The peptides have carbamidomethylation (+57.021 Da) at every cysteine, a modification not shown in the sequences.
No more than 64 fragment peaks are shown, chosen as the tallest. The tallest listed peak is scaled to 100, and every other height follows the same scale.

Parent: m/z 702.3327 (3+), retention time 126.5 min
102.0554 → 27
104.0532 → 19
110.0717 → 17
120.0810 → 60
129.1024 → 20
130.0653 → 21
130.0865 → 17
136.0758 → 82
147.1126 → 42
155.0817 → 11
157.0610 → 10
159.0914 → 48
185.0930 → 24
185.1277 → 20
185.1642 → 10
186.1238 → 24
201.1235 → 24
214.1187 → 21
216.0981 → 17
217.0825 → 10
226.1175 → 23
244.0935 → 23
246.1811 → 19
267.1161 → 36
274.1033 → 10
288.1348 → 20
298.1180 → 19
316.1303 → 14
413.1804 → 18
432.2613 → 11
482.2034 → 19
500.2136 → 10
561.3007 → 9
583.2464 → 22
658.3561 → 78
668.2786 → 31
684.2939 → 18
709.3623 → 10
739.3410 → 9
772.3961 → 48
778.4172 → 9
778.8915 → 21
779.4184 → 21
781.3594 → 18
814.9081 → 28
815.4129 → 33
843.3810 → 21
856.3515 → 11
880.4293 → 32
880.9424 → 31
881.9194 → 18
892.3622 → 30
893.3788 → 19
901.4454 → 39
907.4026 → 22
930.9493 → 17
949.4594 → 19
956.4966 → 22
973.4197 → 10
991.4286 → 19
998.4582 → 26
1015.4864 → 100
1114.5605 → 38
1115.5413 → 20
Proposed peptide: EWTTTTGDVVNENPEWVK - almost certain
Modified residues: none
Molecular formula: C93H137N23O33
Precursor mass error: +0.6 ppm
Cleavages seen: 11 of 17
Protein's organism: Homo sapiens
Fragment annotation: 147.1126 (y1), 246.1811 (y2), 432.2613 (y3), 561.3007 (y4), 658.3561 (y5), 772.3961 (y6), 901.4454 (y7), 1015.4864 (y8), 1114.5605 (y9), 316.1303 (b2), 892.3622 (b8), 991.4286 (b9), 129.1024 (y1-H2O), 130.0865 (y1-NH3), 998.4582 (y8-NH3), 298.1180 (b2-H2O), 500.2136 (b4-H2O), 973.4197 (b9-H2O), 102.0554 (a1), 288.1348 (a2), 274.1033 (int(TGD)), 413.1804 (int(PEW)), 159.0914 (imm(W))

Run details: Source species: Homo sapiens. Sample details: material: FFPE prostate tissue; extract: whole cell protein extract; method: super-SILAC spike-in, SAX fractionation, Q Exactive. The digest was prepared with trypsin. Fragmentation used: HCD.